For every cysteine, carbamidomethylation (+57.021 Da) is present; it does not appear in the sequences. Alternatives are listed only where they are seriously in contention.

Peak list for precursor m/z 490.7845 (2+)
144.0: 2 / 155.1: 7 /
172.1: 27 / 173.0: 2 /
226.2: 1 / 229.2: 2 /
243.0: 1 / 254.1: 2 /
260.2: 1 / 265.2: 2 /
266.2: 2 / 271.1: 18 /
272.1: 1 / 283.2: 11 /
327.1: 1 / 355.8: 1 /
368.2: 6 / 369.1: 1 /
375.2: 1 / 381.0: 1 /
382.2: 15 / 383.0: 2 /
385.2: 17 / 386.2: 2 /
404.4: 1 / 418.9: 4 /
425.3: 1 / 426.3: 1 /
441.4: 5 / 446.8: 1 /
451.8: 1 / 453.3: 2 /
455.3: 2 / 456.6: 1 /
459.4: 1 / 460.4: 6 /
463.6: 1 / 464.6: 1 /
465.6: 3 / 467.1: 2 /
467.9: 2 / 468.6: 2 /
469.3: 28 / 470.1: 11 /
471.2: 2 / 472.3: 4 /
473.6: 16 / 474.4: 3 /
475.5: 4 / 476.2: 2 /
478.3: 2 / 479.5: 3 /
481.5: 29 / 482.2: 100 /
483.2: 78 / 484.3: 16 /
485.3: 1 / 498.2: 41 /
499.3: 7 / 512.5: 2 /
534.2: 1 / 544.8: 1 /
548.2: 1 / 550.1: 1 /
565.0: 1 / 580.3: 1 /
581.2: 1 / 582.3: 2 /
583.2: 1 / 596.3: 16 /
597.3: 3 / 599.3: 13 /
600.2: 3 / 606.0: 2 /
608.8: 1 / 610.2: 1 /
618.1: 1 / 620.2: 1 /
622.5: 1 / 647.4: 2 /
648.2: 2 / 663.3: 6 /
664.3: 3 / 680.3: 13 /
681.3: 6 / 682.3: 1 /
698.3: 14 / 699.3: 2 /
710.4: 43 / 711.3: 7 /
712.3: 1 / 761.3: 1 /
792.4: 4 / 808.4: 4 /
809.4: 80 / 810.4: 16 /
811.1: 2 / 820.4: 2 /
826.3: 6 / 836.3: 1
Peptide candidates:
- GNGAIVSQVK[Label:13C(6)15N(2)] - 90%
- GNGAIVSVQK[Label:13C(6)15N(2)] - 10%
Formula: C35[13C]6H73N11[15N]2O14 | Calculated monoisotopic mass: 979.5542 Da | Precursor error: +0.3 ppm | Explained intensity: 38% | Bond coverage: 4 of 9 | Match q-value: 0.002 | Source protein: Proto-oncogene tyrosine-protein kinase ROS (ROS1, P08922) | Protein positions: 1413-1422 | Protein's organism: Homo sapiens | Neutral mass: 979.554 Da
Marked peaks for the first candidate:
* 144.0 = a2
* 172.1 = b2
* 283.2 = b4-NH3
* 382.2 = y3
* 383.0 = y3 isotope
* 385.2 = a5
* 469.3 = y4
* 470.1 = y4 isotope
* 582.3 = b7-NH3
* 599.3 = b7
* 600.2 = b7 isotope
* 663.3 = y6-H2O
* 664.3 = y6-H2O isotope
* 710.4 = b8-NH3
* 711.3 = b8-NH3 isotope
* 792.4 = y8-NH3
* 808.4 = b9-H2O
* 809.4 = y8
* 810.4 = y8 isotope
* 826.3 = b9

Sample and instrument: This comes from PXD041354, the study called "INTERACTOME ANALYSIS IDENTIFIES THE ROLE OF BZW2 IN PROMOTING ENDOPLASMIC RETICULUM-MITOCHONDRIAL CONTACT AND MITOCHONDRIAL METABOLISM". Species: Homo sapiens. Conditions of this sample: strain: HEK293; material: cells; genotype: stable BZW2 expression; extract: anti-FLAG immunoprecipitation. Peptides were generated by digestion with trypsin. Acquisition details: instrument Orbitrap Fusion, fragmentation CID. Fragment masses are of low resolution, good to about 0.5 m/z.